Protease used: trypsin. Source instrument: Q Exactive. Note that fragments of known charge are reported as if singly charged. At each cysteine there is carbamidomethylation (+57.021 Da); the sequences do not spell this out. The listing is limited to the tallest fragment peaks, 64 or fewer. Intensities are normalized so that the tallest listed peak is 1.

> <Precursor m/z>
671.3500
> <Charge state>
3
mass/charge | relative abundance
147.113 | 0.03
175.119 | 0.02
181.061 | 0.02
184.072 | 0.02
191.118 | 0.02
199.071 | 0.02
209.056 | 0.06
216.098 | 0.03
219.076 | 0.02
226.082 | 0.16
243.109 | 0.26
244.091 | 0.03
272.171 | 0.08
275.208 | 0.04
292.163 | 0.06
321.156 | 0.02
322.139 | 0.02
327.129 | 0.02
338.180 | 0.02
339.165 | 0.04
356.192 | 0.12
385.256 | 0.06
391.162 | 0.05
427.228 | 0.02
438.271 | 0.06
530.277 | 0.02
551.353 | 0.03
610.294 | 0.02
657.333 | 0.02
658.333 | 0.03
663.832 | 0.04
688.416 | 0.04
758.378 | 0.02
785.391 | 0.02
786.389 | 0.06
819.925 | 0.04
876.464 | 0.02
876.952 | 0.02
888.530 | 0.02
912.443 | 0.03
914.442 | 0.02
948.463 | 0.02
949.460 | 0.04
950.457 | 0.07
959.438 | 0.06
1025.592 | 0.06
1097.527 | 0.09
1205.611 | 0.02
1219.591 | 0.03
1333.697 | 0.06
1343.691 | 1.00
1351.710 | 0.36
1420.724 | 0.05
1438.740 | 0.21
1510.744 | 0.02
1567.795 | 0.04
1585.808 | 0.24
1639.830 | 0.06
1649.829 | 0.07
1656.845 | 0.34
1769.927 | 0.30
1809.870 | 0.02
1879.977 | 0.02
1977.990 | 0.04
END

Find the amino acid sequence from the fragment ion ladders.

With m/z 671.3500 and charge 3+, the precursor has a neutral mass of 2011.028 Da.

y series | from C-terminus | start H2O + H+ (19.018):
y1 147.113: +128.095 = K
y2 275.208: +128.095 = K
y3 438.271: +163.063 = Y
y4 551.353: +113.082 = L/I
y5 688.416: +137.063 = H
y7 888.530: +200.114 = a mass that would fit L/I + S, or T + V
y8 1025.592: +137.062 = H
y? 1351.710: +326.118 = tentatively Y + Y
y? 1438.740: +87.030 = S
y? 1585.808: +147.068 = F
y? 1656.845: +71.037 = A
y? 1769.927: +113.082 = L/I
The whole peptide (MH+) lies 242.11 above the last y ion, matching a mass that would fit E + L/I, or N + Q

The b ladder begins at 1.007 (a proton) and is read from the N-terminus:
b2 243.109: +242.102 = a mass that would fit N + Q
b3 356.192: +113.083 = L/I
b4 427.228: +71.036 = A
b? 758.378: +331.150 = an open gap

Across the two ladders, b 758.378 to the complement of y 1351.710: 97.05 = P
Across the two ladders, b 758.378 to the complement of y 1025.592: 229.07 = a mass that would fit D + N

These singly charged ions give only part of the sequence: <gap 242.102>LAFSP<gap 229.07>H<gap 200.114>HLYKK. Leu and Ile weigh the same, so both are written L.

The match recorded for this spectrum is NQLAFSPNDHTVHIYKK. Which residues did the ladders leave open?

Gap 242.102 -> NQ (242.102)
Gap 229.07 -> ND (229.070)
Gap 200.114 -> TV (200.116)
Whole peptide: calculated 2011.028 Da, measured 2011.028.

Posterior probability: 99%
Matched peaks:
* 147.113 = y1
* 226.082 = b2-NH3
* 243.109 = b2
* 275.208 = y2
* 292.163 = internal YK
* 327.129 = internal PND
* 338.180 = b3-H2O
* 339.165 = b3-NH3
* 356.192 = b3
* 427.228 = b4
* 438.271 = y3
* 551.353 = y4
* 688.416 = y5
* 758.378 = b7
* 819.925 = y14-H2O++
* 876.464 = y15-H2O++
* 876.952 = y15-NH3++
* 888.530 = y7
* 1025.592 = y8
* 1333.697 = y11-H2O
* 1351.710 = y11
* 1420.724 = y12-H2O
* 1438.740 = y12
* 1567.795 = y13-H2O
* 1585.808 = y13
* 1639.830 = y14-NH3
* 1656.845 = y14
* 1769.927 = y15
* 1879.977 = y16-H2O